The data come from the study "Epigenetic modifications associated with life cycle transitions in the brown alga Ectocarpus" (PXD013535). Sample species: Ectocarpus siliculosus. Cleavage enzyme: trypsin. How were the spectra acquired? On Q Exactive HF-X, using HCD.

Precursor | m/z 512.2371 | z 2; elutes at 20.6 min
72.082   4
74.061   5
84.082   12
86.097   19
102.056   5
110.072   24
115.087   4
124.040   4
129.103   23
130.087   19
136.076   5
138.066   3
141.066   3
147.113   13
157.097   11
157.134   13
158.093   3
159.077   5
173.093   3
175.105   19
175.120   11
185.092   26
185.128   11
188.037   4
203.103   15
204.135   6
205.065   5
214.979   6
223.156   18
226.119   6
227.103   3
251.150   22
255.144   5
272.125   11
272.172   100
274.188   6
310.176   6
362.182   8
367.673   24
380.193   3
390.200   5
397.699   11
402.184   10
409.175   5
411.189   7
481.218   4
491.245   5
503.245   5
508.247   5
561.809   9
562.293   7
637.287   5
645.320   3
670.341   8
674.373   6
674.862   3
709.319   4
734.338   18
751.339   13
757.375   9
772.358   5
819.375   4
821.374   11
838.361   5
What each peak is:
185.092: b_2-H2O
367.673: y_6²⁺
129.103: y_1-H2O
130.087: y_1-NH3
734.338: y_6
203.103: b_2
147.113: y_1
84.082: immonium K-NH3
272.125: b_3-H2O
821.374: y_7
402.184: y_7-H2O²⁺
757.375: y_7-CH4SO
670.341: y_6-CH4SO
411.189: y_7²⁺
508.247: y_4
409.175: y_3
102.056: immonium E
637.287: y_5
74.061: a_1
72.082: immonium V
Leading candidate: TTSPEVM(+15.99)DK
Chance of being right: 0.99
Modified residues: oxidation on M7
Precursor mass error: +0.6 ppm
Explained intensity: 36%
Bonds covered: 6 of 8
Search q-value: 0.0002
From protein: Cation-transporting P-type ATPase N-terminal domain-containing protein (Esi_0016_0197, D7FLP6)
Species: Ectocarpus siliculosus
Stretches of unproven order: M7-D8